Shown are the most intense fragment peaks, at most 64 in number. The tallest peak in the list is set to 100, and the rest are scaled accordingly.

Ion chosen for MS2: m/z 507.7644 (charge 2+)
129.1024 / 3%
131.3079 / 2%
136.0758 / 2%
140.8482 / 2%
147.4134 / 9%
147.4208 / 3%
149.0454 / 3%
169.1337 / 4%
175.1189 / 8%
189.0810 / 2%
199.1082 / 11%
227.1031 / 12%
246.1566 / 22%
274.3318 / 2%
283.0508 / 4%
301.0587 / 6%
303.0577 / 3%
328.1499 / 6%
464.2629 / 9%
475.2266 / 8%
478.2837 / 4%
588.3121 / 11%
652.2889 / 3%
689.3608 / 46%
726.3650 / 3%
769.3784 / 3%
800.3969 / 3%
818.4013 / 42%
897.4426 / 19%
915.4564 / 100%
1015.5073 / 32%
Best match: VPETINDAR, probability 99%
Mods: none
Theoretical neutral mass: 1013.5142 Da
Error: +0.1 ppm
Backbone bonds with an ion: 7 of 8
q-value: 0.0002
Observed mass: 1013.514 Da
Residues whose order the peaks leave open: N6-D7
Peaks accounted for: 169.13 (a2), 175.12 (y1), 199.11 (int. PE-CO), 227.10 (int. PE), 246.16 (y2), 328.15 (int. PET), 475.23 (y4), 588.31 (y5), 689.36 (y6), 769.38 (b7), 800.40 (y7-H2O), 818.40 (y7), 897.44 (y8-H2O), 915.46 (y8)

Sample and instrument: Species in the dataset: Spodoptera frugiperda and Trichoplusia ni. Sample details: strain: High Five; material: cells; extract: tryptic peptides, high pH reversed-phase prefractionated; method: MaxQuant Andromeda peak list, HCD FTMS. The proteins were cleaved with trypsin. Multiply charged fragments may be listed at their singly charged m/z, since the data were charge-deconvoluted.